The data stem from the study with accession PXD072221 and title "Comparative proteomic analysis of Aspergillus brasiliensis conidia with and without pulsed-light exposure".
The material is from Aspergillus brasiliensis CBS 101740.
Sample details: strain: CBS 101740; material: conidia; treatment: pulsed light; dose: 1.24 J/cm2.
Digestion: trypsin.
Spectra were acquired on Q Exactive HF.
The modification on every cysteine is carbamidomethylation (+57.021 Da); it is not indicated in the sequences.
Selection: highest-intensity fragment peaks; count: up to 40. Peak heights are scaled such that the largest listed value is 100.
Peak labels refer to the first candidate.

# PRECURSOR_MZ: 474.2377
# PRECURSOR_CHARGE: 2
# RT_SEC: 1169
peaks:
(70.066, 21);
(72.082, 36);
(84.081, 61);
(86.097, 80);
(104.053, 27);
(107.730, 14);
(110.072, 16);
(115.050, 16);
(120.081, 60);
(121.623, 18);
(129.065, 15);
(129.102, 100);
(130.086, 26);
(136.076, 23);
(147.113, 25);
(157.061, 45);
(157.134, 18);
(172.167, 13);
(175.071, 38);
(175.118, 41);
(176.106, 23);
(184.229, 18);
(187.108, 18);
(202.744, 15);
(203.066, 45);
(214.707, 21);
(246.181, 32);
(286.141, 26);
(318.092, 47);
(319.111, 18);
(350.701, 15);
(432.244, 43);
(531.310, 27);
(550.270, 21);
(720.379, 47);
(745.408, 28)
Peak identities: 72.082 imm. V; 84.081 imm. K-17; 129.102 y1-18; 130.086 y1-17; 147.113 y1; 175.071 a2; 203.066 b2; 246.181 y2; 286.141 internal-VGE; 318.092 b3; 432.244 y4; 531.310 y5; 745.408 y7
Leading candidate: SDDVVGEVK
Chance of being right: 0.99
Mass error: +0.1 ppm; Intensity explained: 47%; Bonds covered: 6 of 8; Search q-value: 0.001; Organism: Aspergillus brasiliensis; Order not shown by the fragments: S1-D2, G6-E7